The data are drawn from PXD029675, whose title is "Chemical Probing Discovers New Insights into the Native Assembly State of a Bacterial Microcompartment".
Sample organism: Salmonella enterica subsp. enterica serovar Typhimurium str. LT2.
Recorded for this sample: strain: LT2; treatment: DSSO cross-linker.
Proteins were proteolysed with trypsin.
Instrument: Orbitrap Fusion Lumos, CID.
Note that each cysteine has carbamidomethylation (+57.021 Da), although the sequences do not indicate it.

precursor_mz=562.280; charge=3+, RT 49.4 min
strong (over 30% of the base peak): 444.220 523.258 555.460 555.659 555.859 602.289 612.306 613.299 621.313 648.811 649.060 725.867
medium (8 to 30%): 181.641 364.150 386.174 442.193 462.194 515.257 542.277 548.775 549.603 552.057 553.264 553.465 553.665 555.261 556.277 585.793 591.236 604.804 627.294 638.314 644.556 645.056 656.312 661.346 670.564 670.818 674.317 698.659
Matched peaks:
y4	444.22
y5 +A	515.26
y6 +S	602.29
y12^2	604.80
y13^2 +I	661.35
y14^2 +E	725.87
b3 +YAE	364.15
b10^2	542.28
b11^2 +S	585.79
b12^2 +A	621.31
b12-18^2	612.31
p-18^3	556.28
Ranking:
1. YAEIADHLGLSAPGDR, probability 90%
PTMs: none | Formula: C73H113N21O25 | Calculated mass: 1683.8216 Da | Matched intensity: 40% | Backbone bonds with an ion: 6 of 15 | Precursor neutral mass: 1683.818 Da | Order taken from the database: Y1-A2, A5-L10, P13-R16